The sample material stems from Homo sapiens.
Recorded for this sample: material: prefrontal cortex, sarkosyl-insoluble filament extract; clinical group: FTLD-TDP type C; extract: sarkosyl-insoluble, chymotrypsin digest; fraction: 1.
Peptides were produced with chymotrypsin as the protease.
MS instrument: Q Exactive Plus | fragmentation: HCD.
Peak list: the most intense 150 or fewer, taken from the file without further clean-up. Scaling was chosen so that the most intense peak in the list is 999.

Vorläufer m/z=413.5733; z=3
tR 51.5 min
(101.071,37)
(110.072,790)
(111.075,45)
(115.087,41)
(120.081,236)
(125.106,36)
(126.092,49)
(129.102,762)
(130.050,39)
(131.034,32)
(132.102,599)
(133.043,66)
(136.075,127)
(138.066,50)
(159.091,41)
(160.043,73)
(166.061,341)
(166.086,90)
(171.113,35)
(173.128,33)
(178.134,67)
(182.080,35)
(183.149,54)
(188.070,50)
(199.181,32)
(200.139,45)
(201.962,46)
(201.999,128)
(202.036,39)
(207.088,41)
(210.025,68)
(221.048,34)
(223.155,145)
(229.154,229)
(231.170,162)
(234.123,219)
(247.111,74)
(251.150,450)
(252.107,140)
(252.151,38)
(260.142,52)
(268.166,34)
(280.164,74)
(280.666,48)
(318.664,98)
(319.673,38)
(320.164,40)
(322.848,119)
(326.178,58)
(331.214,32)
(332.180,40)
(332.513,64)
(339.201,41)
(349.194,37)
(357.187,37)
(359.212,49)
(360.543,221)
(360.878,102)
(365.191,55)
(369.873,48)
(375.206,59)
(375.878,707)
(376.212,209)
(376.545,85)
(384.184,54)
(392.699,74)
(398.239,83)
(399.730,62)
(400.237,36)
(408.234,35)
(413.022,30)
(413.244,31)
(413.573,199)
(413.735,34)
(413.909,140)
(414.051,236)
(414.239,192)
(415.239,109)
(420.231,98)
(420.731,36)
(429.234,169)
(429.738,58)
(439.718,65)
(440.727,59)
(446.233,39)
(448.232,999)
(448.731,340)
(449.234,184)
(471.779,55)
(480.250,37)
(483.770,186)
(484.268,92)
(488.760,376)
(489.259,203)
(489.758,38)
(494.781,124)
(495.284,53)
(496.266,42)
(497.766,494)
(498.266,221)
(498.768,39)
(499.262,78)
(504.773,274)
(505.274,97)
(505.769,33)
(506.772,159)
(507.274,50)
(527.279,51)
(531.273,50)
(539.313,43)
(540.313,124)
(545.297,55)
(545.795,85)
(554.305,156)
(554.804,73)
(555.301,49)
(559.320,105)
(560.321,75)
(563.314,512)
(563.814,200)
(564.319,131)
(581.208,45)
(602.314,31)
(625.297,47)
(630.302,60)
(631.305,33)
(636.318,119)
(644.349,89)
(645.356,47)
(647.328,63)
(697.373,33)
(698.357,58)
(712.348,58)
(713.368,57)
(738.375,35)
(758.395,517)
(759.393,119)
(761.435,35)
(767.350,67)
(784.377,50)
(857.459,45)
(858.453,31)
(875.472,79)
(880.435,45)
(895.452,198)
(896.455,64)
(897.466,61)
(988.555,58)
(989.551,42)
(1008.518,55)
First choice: IHNIRDMKVL
Confidence: confident, 99%
Modified residues: none | Formula: C54H95N17O14S | Precursor error: +1.3 ppm | Explained intensity: 33% | Source protein: WD repeat domain phosphoinositide-interacting protein 2 (WIPI2, Q9Y4P8) | Species: Homo sapiens | Precursor neutral mass: 1237.698 Da | Residues the ladder does not order: R5-D6
Matched peaks:
110.072  imm. H
375.878  y(9) 3+
132.102  y(1)
563.314  y(9) 2+
251.150  b(2)
504.773  b(8) 2+
376.212  y(9) 3+ isotope
563.814  y(9) 2+ isotope
413.573  precursor 3+
231.170  y(2)
554.305  b(9) 2+
223.155  a(2)
413.909  precursor 3+ isotope
564.319  y(9) 2+ 2nd isotope
494.781  y(8) 2+
505.274  b(8) 2+ isotope
376.545  y(9) 3+ 2nd isotope
545.795  b(9)-NH3 2+
499.262  internal NIRD
554.804  b(9) 2+ isotope
375.206  b(6) 2+
440.727  b(7) 2+
988.555  y(8)
365.191  b(3)
545.297  b(9)-H2O 2+
495.284  y(8) 2+ isotope
531.273  internal RDMK
359.212  internal MKV
555.301  b(9) 2+ 2nd isotope
880.435  b(7)
111.075  imm. H isotope
496.266  b(8)-NH3 2+
989.551  y(8) isotope
252.151  b(2) isotope
761.435  y(6)